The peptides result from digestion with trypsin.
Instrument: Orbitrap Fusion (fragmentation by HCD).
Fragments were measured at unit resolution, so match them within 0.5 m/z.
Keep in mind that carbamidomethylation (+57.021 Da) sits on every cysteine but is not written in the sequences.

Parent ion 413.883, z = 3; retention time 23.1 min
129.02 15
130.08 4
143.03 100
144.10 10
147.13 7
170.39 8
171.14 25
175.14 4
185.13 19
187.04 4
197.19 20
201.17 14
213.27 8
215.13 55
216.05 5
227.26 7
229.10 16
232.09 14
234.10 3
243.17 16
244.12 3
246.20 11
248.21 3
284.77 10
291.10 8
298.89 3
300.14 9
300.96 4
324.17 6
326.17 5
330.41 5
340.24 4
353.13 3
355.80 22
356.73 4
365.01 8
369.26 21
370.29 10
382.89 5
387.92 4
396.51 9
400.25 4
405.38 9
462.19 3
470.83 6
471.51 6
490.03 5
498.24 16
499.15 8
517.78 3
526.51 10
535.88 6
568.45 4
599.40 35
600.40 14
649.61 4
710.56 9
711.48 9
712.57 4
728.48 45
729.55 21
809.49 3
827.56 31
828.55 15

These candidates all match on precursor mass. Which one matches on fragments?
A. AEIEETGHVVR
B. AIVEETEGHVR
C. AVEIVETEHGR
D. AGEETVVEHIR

C
Match counts for b and y ions: 3 for A, 4 for B, 12 for C and 3 for D.

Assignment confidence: almost certain
Marked peaks: 143.03 is a(2) | 171.14 is b(2) | 175.14 is y(1) | 185.13 is y(3)++ | 215.13 is y(2)-NH3 | 232.09 is y(2) | 300.14 is b(3) or y(5)++ | 355.80 is y(6)-H2O++ | 369.26 is y(3) | 405.38 is y(7)-H2O++ | 470.83 is y(8)++ | 498.24 is y(4) | 526.51 is y(9)-H2O++ | 599.40 is y(5) | 600.40 is y(5) iso1 | 728.48 is y(6) | 729.55 is y(6) iso1 | 827.56 is y(7) | 828.55 is y(7) iso1